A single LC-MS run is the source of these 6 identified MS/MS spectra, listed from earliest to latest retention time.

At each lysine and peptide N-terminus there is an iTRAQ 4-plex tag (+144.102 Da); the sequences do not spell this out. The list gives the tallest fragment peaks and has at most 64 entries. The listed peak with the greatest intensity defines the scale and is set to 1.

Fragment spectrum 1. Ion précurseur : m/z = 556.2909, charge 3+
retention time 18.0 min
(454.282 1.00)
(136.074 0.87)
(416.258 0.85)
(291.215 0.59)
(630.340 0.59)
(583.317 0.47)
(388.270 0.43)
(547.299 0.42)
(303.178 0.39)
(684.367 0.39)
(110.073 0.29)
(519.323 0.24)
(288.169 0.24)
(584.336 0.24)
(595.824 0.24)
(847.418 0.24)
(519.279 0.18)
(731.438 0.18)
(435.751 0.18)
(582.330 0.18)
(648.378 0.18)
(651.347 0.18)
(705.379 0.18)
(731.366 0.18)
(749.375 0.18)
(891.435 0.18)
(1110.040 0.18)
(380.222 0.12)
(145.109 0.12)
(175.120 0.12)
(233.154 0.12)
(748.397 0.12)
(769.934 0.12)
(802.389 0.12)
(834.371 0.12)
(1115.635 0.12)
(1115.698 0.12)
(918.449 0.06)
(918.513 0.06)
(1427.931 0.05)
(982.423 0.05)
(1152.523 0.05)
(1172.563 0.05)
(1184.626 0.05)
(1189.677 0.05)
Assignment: SALMTTAYTEYK 99%
Error: -1.1 ppm
Assignments:
(454.282 1.00) [y2]
(136.074 0.87) [immonium Y]
(416.258 0.85) [b3]
(291.215 0.59) [y1]
(630.340 0.59) [b5-H2O]
(583.317 0.47) [y3]
(388.270 0.43) [a3]
(547.299 0.42) [b4]
(303.178 0.39) [b2]
(684.367 0.39) [y4]
(110.073 0.29) [unassigned]
(519.323 0.24) [unassigned]
(288.169 0.24) [unassigned]
(584.336 0.24) [unassigned]
(595.824 0.24) [unassigned]
(847.418 0.24) [y5]
(519.279 0.18) [unassigned]
(731.438 0.18) [unassigned]
(435.751 0.18) [unassigned]
(582.330 0.18) [unassigned]
(648.378 0.18) [unassigned]
(651.347 0.18) [unassigned]
(705.379 0.18) [unassigned]
(731.366 0.18) [b6-H2O]
(749.375 0.18) [b6]
(891.435 0.18) [unassigned]
(1110.040 0.18) [unassigned]
(380.222 0.12) [unassigned]
(145.109 0.12) [cleaved tag]
(175.120 0.12) [unassigned]
(233.154 0.12) [unassigned]
(748.397 0.12) [unassigned]
(769.934 0.12) [unassigned]
(802.389 0.12) [unassigned]
(834.371 0.12) [unassigned]
(1115.635 0.12) [unassigned]
(1115.698 0.12) [unassigned]
(918.449 0.06) [y6]
(918.513 0.06) [unassigned]
(1427.931 0.05) [unassigned]
(982.423 0.05) [unassigned]
(1152.523 0.05) [unassigned]
(1172.563 0.05) [unassigned]
(1184.626 0.05) [unassigned]
(1189.677 0.05) [unassigned]

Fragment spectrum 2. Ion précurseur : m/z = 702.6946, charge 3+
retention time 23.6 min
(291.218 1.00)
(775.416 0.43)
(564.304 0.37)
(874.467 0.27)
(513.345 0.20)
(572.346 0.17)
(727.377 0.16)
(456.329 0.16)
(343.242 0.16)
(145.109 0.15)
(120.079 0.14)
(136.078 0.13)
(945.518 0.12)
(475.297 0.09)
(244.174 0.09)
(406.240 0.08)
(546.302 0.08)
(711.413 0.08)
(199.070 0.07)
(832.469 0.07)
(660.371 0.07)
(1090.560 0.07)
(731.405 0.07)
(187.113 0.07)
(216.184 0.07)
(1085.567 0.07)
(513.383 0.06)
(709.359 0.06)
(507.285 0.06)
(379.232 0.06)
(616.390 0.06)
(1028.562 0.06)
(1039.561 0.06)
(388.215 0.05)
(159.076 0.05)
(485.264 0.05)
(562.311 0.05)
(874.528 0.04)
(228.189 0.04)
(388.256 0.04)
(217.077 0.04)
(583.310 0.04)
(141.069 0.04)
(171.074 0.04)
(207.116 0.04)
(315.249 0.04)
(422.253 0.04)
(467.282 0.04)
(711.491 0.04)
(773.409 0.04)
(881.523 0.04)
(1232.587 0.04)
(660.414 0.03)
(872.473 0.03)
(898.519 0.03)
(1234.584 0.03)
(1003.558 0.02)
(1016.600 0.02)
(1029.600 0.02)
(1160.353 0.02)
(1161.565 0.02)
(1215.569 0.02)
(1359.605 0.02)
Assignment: VVIGM[+15.9949]DVAASEFYGTDK 99%
Error: +1.2 ppm
Assignments:
(291.218 1.00) [y1]
(775.416 0.43) [b6]
(564.304 0.37) [y4]
(874.467 0.27) [b7]
(513.345 0.20) [b4]
(572.346 0.17) [unassigned]
(727.377 0.16) [y5]
(456.329 0.16) [b3]
(343.242 0.16) [b2]
(145.109 0.15) [cleaved tag]
(120.079 0.14) [immonium F]
(136.078 0.13) [immonium Y]
(945.518 0.12) [b8]
(475.297 0.09) [unassigned]
(244.174 0.09) [b1]
(406.240 0.08) [y2]
(546.302 0.08) [y4-H2O]
(711.413 0.08) [b6-CH4SO]
(199.070 0.07) [int(SE-H2O)]
(832.469 0.07) [unassigned]
(660.371 0.07) [b5]
(1090.560 0.07) [y8]
(731.405 0.07) [unassigned]
(187.113 0.07) [unassigned]
(216.184 0.07) [a1]
(1085.567 0.07) [b10-H2O]
(513.383 0.06) [unassigned]
(709.359 0.06) [y5-H2O]
(507.285 0.06) [y3]
(379.232 0.06) [unassigned]
(616.390 0.06) [unassigned]
(1028.562 0.06) [unassigned]
(1039.561 0.06) [unassigned]
(388.215 0.05) [y2-H2O]
(159.076 0.05) [int(AS)]
(485.264 0.05) [unassigned]
(562.311 0.05) [unassigned]
(874.528 0.04) [unassigned]
(228.189 0.04) [unassigned]
(388.256 0.04) [unassigned]
(217.077 0.04) [int(SE)]
(583.310 0.04) [unassigned]
(141.069 0.04) [unassigned]
(171.074 0.04) [unassigned]
(207.116 0.04) [unassigned]
(315.249 0.04) [a2]
(422.253 0.04) [unassigned]
(467.282 0.04) [unassigned]
(711.491 0.04) [unassigned]
(773.409 0.04) [unassigned]
(881.523 0.04) [b8-CH4SO]
(1232.587 0.04) [b11]
(660.414 0.03) [unassigned]
(872.473 0.03) [unassigned]
(898.519 0.03) [unassigned]
(1234.584 0.03) [unassigned]
(1003.558 0.02) [unassigned]
(1016.600 0.02) [unassigned]
(1029.600 0.02) [unassigned]
(1160.353 0.02) [unassigned]
(1161.565 0.02) [y9]
(1215.569 0.02) [y10-NH3]
(1359.605 0.02) [unassigned]

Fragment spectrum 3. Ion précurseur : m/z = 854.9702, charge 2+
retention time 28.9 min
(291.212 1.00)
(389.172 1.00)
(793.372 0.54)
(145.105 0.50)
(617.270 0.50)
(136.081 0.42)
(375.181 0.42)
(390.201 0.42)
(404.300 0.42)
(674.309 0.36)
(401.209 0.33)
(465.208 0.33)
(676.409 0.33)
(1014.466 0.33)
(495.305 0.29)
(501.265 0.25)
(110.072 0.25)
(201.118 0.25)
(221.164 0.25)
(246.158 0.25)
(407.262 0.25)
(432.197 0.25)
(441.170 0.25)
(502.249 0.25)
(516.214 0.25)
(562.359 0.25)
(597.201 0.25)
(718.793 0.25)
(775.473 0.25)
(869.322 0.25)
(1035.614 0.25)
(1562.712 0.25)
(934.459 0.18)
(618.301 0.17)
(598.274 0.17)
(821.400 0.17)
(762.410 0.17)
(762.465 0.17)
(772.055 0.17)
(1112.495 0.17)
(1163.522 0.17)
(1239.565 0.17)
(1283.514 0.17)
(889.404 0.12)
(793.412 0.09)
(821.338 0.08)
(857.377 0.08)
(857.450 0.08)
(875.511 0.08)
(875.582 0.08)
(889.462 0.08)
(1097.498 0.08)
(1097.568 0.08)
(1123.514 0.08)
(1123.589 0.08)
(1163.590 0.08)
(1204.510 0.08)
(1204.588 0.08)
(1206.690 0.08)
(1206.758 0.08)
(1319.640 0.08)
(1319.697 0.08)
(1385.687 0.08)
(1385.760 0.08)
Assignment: EDIDGFLVGGASLK 99%
Error: -1.7 ppm
Assignments:
(291.212 1.00) [y1]
(389.172 1.00) [b2]
(793.372 0.54) [a6]
(145.105 0.50) [cleaved tag]
(617.270 0.50) [b4]
(136.081 0.42) [unassigned]
(375.181 0.42) [unassigned]
(390.201 0.42) [unassigned]
(404.300 0.42) [y2]
(674.309 0.36) [b5]
(401.209 0.33) [unassigned]
(465.208 0.33) [unassigned]
(676.409 0.33) [y6]
(1014.466 0.33) [unassigned]
(495.305 0.29) [unassigned]
(501.265 0.25) [unassigned]
(110.072 0.25) [unassigned]
(201.118 0.25) [unassigned]
(221.164 0.25) [unassigned]
(246.158 0.25) [a1]
(407.262 0.25) [unassigned]
(432.197 0.25) [unassigned]
(441.170 0.25) [unassigned]
(502.249 0.25) [b3]
(516.214 0.25) [unassigned]
(562.359 0.25) [y4]
(597.201 0.25) [unassigned]
(718.793 0.25) [unassigned]
(775.473 0.25) [y7]
(869.322 0.25) [unassigned]
(1035.614 0.25) [y9]
(1562.712 0.25) [unassigned]
(934.459 0.18) [b7]
(618.301 0.17) [unassigned]
(598.274 0.17) [unassigned]
(821.400 0.17) [b6]
(762.410 0.17) [unassigned]
(762.465 0.17) [unassigned]
(772.055 0.17) [unassigned]
(1112.495 0.17) [unassigned]
(1163.522 0.17) [unassigned]
(1239.565 0.17) [unassigned]
(1283.514 0.17) [unassigned]
(889.404 0.12) [unassigned]
(793.412 0.09) [unassigned]
(821.338 0.08) [unassigned]
(857.377 0.08) [unassigned]
(857.450 0.08) [unassigned]
(875.511 0.08) [unassigned]
(875.582 0.08) [unassigned]
(889.462 0.08) [unassigned]
(1097.498 0.08) [unassigned]
(1097.568 0.08) [unassigned]
(1123.514 0.08) [unassigned]
(1123.589 0.08) [unassigned]
(1163.590 0.08) [unassigned]
(1204.510 0.08) [unassigned]
(1204.588 0.08) [unassigned]
(1206.690 0.08) [unassigned]
(1206.758 0.08) [unassigned]
(1319.640 0.08) [unassigned]
(1319.697 0.08) [unassigned]
(1385.687 0.08) [unassigned]
(1385.760 0.08) [unassigned]

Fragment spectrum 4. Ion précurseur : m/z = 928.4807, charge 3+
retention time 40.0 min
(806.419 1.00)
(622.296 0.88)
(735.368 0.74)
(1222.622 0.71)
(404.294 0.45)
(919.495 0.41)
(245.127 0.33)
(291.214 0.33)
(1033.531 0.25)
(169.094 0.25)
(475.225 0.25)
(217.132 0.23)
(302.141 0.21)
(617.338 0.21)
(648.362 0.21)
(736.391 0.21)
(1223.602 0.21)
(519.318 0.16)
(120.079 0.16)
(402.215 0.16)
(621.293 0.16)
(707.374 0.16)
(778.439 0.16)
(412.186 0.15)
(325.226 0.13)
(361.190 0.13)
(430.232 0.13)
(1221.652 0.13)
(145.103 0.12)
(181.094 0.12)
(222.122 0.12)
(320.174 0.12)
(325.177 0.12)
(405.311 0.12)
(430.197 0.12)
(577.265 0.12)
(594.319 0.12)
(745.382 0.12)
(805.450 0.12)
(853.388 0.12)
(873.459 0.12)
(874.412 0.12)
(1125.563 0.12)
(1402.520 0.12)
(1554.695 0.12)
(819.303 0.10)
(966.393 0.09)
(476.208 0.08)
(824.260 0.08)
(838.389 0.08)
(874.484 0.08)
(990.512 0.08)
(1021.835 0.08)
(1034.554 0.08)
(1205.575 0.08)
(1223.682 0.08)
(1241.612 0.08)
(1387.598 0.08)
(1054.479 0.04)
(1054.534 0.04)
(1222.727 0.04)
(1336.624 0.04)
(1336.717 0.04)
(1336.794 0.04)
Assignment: SENFLALNPFGQVPAYQDEDLK 99%
Error: +5.2 ppm
Assignments:
(806.419 1.00) [b6]
(622.296 0.88) [b4]
(735.368 0.74) [b5]
(1222.622 0.71) [y9]
(404.294 0.45) [y2]
(919.495 0.41) [b7]
(245.127 0.33) [int(PF)]
(291.214 0.33) [y1]
(1033.531 0.25) [b8]
(169.094 0.25) [int(PA)]
(475.225 0.25) [b3]
(217.132 0.23) [int(PF-CO)]
(302.141 0.21) [unassigned]
(617.338 0.21) [unassigned]
(648.362 0.21) [y4]
(736.391 0.21) [unassigned]
(1223.602 0.21) [unassigned]
(519.318 0.16) [y3]
(120.079 0.16) [immonium F]
(402.215 0.16) [unassigned]
(621.293 0.16) [unassigned]
(707.374 0.16) [a5]
(778.439 0.16) [unassigned]
(412.186 0.15) [unassigned]
(325.226 0.13) [unassigned]
(361.190 0.13) [b2]
(430.232 0.13) [unassigned]
(1221.652 0.13) [unassigned]
(145.103 0.12) [unassigned]
(181.094 0.12) [unassigned]
(222.122 0.12) [unassigned]
(320.174 0.12) [unassigned]
(325.177 0.12) [unassigned]
(405.311 0.12) [unassigned]
(430.197 0.12) [unassigned]
(577.265 0.12) [unassigned]
(594.319 0.12) [unassigned]
(745.382 0.12) [y5-H2O]
(805.450 0.12) [unassigned]
(853.388 0.12) [unassigned]
(873.459 0.12) [y6-H2O]
(874.412 0.12) [y6-NH3]
(1125.563 0.12) [y8]
(1402.520 0.12) [unassigned]
(1554.695 0.12) [unassigned]
(819.303 0.10) [unassigned]
(966.393 0.09) [unassigned]
(476.208 0.08) [unassigned]
(824.260 0.08) [unassigned]
(838.389 0.08) [unassigned]
(874.484 0.08) [unassigned]
(990.512 0.08) [unassigned]
(1021.835 0.08) [unassigned]
(1034.554 0.08) [unassigned]
(1205.575 0.08) [y9-NH3]
(1223.682 0.08) [unassigned]
(1241.612 0.08) [unassigned]
(1387.598 0.08) [unassigned]
(1054.479 0.04) [unassigned]
(1054.534 0.04) [y7]
(1222.727 0.04) [unassigned]
(1336.624 0.04) [unassigned]
(1336.717 0.04) [unassigned]
(1336.794 0.04) [unassigned]

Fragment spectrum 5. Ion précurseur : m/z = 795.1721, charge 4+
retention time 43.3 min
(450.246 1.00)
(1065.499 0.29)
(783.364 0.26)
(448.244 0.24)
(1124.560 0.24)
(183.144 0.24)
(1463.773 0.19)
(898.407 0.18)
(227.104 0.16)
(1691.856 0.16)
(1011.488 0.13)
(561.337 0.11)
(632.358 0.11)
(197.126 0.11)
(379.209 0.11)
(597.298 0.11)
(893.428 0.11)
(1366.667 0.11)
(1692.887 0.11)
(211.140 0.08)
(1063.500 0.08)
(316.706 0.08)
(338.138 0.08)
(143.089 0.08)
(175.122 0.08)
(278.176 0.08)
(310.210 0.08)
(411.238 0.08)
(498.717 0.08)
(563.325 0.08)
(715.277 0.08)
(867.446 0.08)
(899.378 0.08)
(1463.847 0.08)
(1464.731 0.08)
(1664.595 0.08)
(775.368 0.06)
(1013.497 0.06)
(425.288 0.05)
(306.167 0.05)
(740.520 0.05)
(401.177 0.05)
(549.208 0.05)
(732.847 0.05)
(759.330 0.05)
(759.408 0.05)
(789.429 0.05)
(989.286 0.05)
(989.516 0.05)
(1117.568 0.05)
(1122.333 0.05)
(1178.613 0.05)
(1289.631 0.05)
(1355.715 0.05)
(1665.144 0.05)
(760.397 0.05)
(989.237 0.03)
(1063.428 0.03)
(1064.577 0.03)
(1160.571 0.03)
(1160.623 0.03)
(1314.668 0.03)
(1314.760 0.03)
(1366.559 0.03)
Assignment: YAAISQDNGLVPIVEPEILLDGEHGIDR 90%
Error: +3.7 ppm
Assignments:
(450.246 1.00) [b3]
(1065.499 0.29) [unassigned]
(783.364 0.26) [y7]
(448.244 0.24) [unassigned]
(1124.560 0.24) [y10]
(183.144 0.24) [unassigned]
(1463.773 0.19) [y13]
(898.407 0.18) [y8]
(227.104 0.16) [int(EP)]
(1691.856 0.16) [y15]
(1011.488 0.13) [y9]
(561.337 0.11) [unassigned]
(632.358 0.11) [b5-H2O]
(197.126 0.11) [int(VP)]
(379.209 0.11) [b2]
(597.298 0.11) [y5]
(893.428 0.11) [b7]
(1366.667 0.11) [y12]
(1692.887 0.11) [y15+i]
(211.140 0.08) [int(PI)]
(1063.500 0.08) [unassigned]
(316.706 0.08) [unassigned]
(338.138 0.08) [unassigned]
(143.089 0.08) [unassigned]
(175.122 0.08) [y1]
(278.176 0.08) [unassigned]
(310.210 0.08) [int(LVP)]
(411.238 0.08) [unassigned]
(498.717 0.08) [unassigned]
(563.325 0.08) [b4]
(715.277 0.08) [unassigned]
(867.446 0.08) [unassigned]
(899.378 0.08) [unassigned]
(1463.847 0.08) [unassigned]
(1464.731 0.08) [unassigned]
(1664.595 0.08) [unassigned]
(775.368 0.06) [unassigned]
(1013.497 0.06) [unassigned]
(425.288 0.05) [unassigned]
(306.167 0.05) [unassigned]
(740.520 0.05) [unassigned]
(401.177 0.05) [unassigned]
(549.208 0.05) [unassigned]
(732.847 0.05) [unassigned]
(759.330 0.05) [unassigned]
(759.408 0.05) [unassigned]
(789.429 0.05) [unassigned]
(989.286 0.05) [unassigned]
(989.516 0.05) [b8-H2O]
(1117.568 0.05) [unassigned]
(1122.333 0.05) [unassigned]
(1178.613 0.05) [unassigned]
(1289.631 0.05) [unassigned]
(1355.715 0.05) [b12-H2O]
(1665.144 0.05) [unassigned]
(760.397 0.05) [b6-H2O]
(989.237 0.03) [unassigned]
(1063.428 0.03) [unassigned]
(1064.577 0.03) [unassigned]
(1160.571 0.03) [b10-NH3]
(1160.623 0.03) [unassigned]
(1314.668 0.03) [unassigned]
(1314.760 0.03) [unassigned]
(1366.559 0.03) [unassigned]

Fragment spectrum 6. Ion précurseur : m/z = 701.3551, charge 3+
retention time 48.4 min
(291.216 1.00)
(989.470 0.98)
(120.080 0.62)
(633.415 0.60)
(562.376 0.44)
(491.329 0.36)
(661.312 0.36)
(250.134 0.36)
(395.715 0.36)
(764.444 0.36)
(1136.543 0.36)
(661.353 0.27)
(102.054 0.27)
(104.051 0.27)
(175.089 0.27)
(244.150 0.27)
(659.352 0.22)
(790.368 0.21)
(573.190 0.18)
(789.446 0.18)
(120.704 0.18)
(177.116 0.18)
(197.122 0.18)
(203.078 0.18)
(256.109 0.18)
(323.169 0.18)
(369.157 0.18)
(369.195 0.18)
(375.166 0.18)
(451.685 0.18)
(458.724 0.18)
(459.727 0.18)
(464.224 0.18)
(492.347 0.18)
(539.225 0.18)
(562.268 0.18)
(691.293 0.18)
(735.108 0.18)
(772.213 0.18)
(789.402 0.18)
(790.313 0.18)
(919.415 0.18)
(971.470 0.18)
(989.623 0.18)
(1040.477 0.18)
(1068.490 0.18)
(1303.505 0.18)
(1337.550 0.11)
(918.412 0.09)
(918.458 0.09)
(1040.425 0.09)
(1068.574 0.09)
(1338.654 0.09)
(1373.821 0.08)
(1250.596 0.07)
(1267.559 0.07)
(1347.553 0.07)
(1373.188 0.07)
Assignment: DSTNVEQAFMAMAASIK 99%
Error: +0.3 ppm
Assignments:
(291.216 1.00) [y1]
(989.470 0.98) [b8]
(120.080 0.62) [immonium F]
(633.415 0.60) [y5]
(562.376 0.44) [y4]
(491.329 0.36) [y3]
(661.312 0.36) [b5]
(250.134 0.36) [unassigned]
(395.715 0.36) [unassigned]
(764.444 0.36) [y6]
(1136.543 0.36) [b9]
(661.353 0.27) [unassigned]
(102.054 0.27) [immonium E]
(104.051 0.27) [immonium M]
(175.089 0.27) [unassigned]
(244.150 0.27) [unassigned]
(659.352 0.22) [unassigned]
(790.368 0.21) [b6]
(573.190 0.18) [unassigned]
(789.446 0.18) [unassigned]
(120.704 0.18) [unassigned]
(177.116 0.18) [unassigned]
(197.122 0.18) [unassigned]
(203.078 0.18) [unassigned]
(256.109 0.18) [unassigned]
(323.169 0.18) [unassigned]
(369.157 0.18) [unassigned]
(369.195 0.18) [unassigned]
(375.166 0.18) [unassigned]
(451.685 0.18) [unassigned]
(458.724 0.18) [unassigned]
(459.727 0.18) [unassigned]
(464.224 0.18) [unassigned]
(492.347 0.18) [unassigned]
(539.225 0.18) [unassigned]
(562.268 0.18) [b4]
(691.293 0.18) [unassigned]
(735.108 0.18) [unassigned]
(772.213 0.18) [unassigned]
(789.402 0.18) [unassigned]
(790.313 0.18) [unassigned]
(919.415 0.18) [unassigned]
(971.470 0.18) [b8-H2O]
(989.623 0.18) [unassigned]
(1040.477 0.18) [unassigned]
(1068.490 0.18) [unassigned]
(1303.505 0.18) [unassigned]
(1337.550 0.11) [unassigned]
(918.412 0.09) [b7]
(918.458 0.09) [unassigned]
(1040.425 0.09) [unassigned]
(1068.574 0.09) [unassigned]
(1338.654 0.09) [b11]
(1373.821 0.08) [unassigned]
(1250.596 0.07) [b10-NH3]
(1267.559 0.07) [b10]
(1347.553 0.07) [unassigned]
(1373.188 0.07) [unassigned]

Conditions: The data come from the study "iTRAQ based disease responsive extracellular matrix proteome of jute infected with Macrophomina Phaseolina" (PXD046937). Organism(s): Corchorus olitorius. The study asks how the extracellular matrix (cell wall) proteome of jute seedlings changes over time after infection with the stem rot fungus Macrophomina phaseolina. An uninfected control and samples taken at 24, 48 and 96 hours post infection were labelled with iTRAQ 4-plex, pooled, split by SCX into eight fractions and analysed by LC-MS/MS, with four biological replicates described. Proteolytic enzyme: trypsin. The data come from TripleTOF 6600.